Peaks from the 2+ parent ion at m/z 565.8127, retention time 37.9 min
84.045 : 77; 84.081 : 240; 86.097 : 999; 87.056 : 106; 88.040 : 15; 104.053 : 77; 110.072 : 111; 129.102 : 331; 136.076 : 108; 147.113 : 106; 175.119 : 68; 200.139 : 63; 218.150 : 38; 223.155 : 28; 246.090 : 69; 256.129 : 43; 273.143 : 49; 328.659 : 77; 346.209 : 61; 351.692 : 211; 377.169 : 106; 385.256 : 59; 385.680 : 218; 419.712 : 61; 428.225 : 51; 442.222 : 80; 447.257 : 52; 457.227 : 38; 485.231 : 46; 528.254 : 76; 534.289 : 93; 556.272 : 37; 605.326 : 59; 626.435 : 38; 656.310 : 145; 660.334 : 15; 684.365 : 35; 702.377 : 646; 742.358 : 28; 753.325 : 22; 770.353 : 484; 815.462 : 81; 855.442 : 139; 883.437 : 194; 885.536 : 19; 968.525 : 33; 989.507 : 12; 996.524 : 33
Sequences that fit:
1. MNMQKLPLR	good
Modified residues: none | Monoisotopic mass: 1129.6100 Da | Bond coverage: 4 of 8 | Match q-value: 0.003 | From protein: Double-strand break repair protein MRE11 (Mre11, Q61216) | Organism: Mus musculus | Observed mass: 1129.611 Da | Stretches of unproven order: M1-N2, M3-Q4, K5-L6, P7-L8
Marked peaks: 84.045 [imm Q-NH3], 84.081 [imm K-NH3], 86.097 [imm L/I], 87.056 [imm N], 104.053 [imm M], 175.119 [y1+], 246.090 [b2+], 385.256 [y3+], 626.435 [y5+], 885.536 [y7+]

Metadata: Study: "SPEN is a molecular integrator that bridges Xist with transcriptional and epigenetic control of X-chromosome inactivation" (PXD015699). In terms of species, the sample is from Mus musculus. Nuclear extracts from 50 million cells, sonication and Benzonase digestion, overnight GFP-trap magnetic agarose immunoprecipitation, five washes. Conditions of this sample: material: nuclear extract; extract: GFP-trap immunoprecipitate. Protease for the digest: trypsin. Tandem mass spectra were obtained on Q Exactive HF-X by means of HCD fragmentation.